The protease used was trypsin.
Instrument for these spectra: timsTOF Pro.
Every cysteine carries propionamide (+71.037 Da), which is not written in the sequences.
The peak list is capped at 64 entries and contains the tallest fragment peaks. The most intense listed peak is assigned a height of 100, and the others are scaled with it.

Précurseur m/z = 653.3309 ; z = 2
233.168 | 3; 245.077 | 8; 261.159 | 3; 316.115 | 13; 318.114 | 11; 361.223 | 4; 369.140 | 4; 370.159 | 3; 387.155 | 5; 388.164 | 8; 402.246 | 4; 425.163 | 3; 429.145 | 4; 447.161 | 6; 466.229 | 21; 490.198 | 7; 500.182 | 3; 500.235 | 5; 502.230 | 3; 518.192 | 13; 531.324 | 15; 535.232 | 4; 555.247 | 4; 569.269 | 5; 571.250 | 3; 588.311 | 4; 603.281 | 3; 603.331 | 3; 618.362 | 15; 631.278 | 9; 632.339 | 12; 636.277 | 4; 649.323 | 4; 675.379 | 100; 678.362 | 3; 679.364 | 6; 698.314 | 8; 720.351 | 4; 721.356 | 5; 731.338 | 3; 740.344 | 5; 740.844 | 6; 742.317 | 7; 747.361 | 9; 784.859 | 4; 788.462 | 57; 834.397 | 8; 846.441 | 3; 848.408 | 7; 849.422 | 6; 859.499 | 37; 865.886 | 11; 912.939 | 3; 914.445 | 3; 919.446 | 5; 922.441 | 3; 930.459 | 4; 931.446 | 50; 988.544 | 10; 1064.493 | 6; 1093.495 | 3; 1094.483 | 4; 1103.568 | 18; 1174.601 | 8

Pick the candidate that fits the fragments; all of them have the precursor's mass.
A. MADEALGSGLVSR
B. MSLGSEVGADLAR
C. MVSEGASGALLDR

A
Totals of matched b and y ions: 13 for A, 1 for B and 1 for C.

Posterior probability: 0.99
Ions assigned: 245.077 [DE internal], 316.115 [ADE internal], 318.114 [b3], 361.223 [y3], 387.155 [ADEA internal], 429.145 [b4-H2O], 447.161 [b4], 490.198 [a5], 500.182 [b5-H2O], 518.192 [b5], 531.324 [y5], 603.281 [a6], 618.362 [y6], 631.278 [b6], 675.379 [y7], 788.462 [y8], 859.499 [y9], 988.544 [y10], 1103.568 [y11], 1174.601 [y12]